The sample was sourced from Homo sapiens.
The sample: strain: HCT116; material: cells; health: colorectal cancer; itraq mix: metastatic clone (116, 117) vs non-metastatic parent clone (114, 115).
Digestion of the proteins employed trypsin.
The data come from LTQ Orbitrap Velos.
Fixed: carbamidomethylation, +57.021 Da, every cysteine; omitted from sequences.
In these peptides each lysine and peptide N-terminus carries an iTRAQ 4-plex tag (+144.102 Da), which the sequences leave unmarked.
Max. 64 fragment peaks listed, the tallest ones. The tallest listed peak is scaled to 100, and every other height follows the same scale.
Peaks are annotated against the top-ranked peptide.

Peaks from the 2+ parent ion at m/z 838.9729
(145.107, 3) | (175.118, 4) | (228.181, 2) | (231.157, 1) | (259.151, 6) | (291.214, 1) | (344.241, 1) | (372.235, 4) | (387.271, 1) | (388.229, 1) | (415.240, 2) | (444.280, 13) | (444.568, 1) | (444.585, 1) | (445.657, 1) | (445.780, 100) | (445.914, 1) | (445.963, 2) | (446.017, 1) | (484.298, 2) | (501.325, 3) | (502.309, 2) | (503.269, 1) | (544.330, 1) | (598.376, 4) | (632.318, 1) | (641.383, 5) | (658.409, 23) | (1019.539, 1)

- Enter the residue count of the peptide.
  Residues: 10.

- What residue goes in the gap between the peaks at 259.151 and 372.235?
  A difference of 113.084 is observed; it matches leucine or isoleucine (L/I), residue mass 113.084.

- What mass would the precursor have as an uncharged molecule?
  M = (m/z − 1.00728) × 2 = 1675.931 Da.

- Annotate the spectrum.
  145.107 [cleaved tag]; 175.118 [y1]; 231.157 [a1]; 259.151 [b1]; 344.241 [a2]; 372.235 [b2]; 484.298 [int(PNK)]; 503.269 [b3]; 544.330 [y3-NH3]; 632.318 [b4]; 641.383 [y4-NH3]; 658.409 [y4]; 1019.539 [b6]

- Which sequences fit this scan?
  NLMEKDPNKR
Certainty: 0.99

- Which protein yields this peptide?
  Calcium/calmodulin-dependent protein kinase type 1D (CAMK1D, Q8IU85), residues 258 to 267.

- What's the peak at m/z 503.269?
  m/z 503.269 is labelled b3, which refers to the first 3 residues (NLM), charge 1+.

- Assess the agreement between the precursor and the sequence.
  The expected m/z is 838.9775, making the error -5.5 ppm.

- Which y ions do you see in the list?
  y1 and y4.